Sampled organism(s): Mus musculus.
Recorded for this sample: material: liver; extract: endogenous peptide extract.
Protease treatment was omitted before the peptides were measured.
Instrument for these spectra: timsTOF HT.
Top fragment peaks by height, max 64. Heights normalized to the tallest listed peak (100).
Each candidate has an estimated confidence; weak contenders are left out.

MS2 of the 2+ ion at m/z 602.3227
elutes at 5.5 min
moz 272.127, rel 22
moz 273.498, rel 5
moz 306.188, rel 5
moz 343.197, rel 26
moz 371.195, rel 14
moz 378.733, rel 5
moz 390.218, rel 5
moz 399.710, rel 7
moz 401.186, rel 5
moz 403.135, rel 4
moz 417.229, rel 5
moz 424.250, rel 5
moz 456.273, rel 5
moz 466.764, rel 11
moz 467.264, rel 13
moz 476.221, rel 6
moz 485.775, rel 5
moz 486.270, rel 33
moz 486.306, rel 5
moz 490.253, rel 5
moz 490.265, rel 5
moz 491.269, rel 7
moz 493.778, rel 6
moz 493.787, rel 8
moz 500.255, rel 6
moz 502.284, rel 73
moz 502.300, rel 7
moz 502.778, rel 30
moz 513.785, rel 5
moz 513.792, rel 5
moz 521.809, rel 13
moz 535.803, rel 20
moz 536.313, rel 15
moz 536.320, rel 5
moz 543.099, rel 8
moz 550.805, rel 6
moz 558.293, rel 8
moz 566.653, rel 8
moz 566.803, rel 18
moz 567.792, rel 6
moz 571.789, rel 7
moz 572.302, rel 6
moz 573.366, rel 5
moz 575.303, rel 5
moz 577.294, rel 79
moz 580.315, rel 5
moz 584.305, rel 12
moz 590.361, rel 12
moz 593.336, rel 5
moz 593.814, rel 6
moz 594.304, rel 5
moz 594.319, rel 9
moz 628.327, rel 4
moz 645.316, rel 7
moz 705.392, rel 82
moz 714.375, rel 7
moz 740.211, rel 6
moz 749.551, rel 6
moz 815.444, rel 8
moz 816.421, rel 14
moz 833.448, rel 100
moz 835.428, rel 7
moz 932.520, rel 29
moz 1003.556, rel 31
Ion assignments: y4 = 490.265, y5 = 577.294, y6 = 705.392, y7 = 833.448, y7^2+ = 417.229, y8 = 932.520, y8^2+ = 466.764, y9 = 1003.556, y9^2+ = 502.284, y10^2+ = 566.803, b3 = 272.127, b4 = 371.195, b7 = 714.375, b9^2+ = 486.270, b10^2+ = 535.803, y7-H2O = 815.444, y7-NH3 = 816.421, y10-NH3^2+ = 558.293, a4 = 343.197, precursor-NH3^2+ = 593.814
Best match: AEAVQKSRTVD (99%)
Chemical formula: C49H86N16O19
Calculated monoisotopic mass: 1202.6255 Da
Precursor error: +4.4 ppm
Matched intensity: 65%
Backbone bonds with an ion: 9 of 10
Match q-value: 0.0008
From protein: Carbamoyl-phosphate synthase [ammonia], mitochondrial (Cps1, Q8C196)
Species: Mus musculus